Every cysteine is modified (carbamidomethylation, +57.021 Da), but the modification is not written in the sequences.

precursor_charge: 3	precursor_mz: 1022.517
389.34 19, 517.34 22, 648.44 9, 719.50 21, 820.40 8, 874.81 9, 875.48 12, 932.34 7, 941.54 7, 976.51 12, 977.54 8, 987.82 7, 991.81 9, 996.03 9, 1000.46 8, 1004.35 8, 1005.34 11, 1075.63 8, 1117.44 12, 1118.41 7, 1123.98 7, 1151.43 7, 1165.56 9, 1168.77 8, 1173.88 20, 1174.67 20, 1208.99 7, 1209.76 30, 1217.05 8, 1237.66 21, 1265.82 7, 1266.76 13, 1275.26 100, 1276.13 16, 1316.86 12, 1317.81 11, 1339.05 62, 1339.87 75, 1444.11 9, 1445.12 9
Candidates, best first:
* DVNQHILGVVQLPLTCAEN(+0.98)MIAMKPLC (prob. 0.75)
Precursor neutral mass: 3064.529 Da
Assigned peaks: y3 389.34 | y4 517.34 | y5 648.44 | y6 719.50 | b7 820.40 | y15 2+ 875.48 | y16 2+ 932.34 | b9 976.51 | b9 isotope 977.54 | y17 2+ 996.03 | b10 1075.63 | b20 2+ 1117.44 | y20 2+ 1123.98 | b22 2+ 1209.76 | b23 2+ 1275.26 | b12 1316.86 | b12 isotope 1317.81 | b24 2+ 1339.05 | b26 2+ 1444.11

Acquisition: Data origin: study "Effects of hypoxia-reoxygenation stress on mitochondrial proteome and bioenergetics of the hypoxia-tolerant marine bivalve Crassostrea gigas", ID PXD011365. The biological material was derived from Magallana gigas. Sample details: material: gill mitochondria; extract: phosphoprotein-enriched mitochondrial proteins. Proteins were proteolysed with trypsin. Fragment m/z values are accurate only to about 0.5.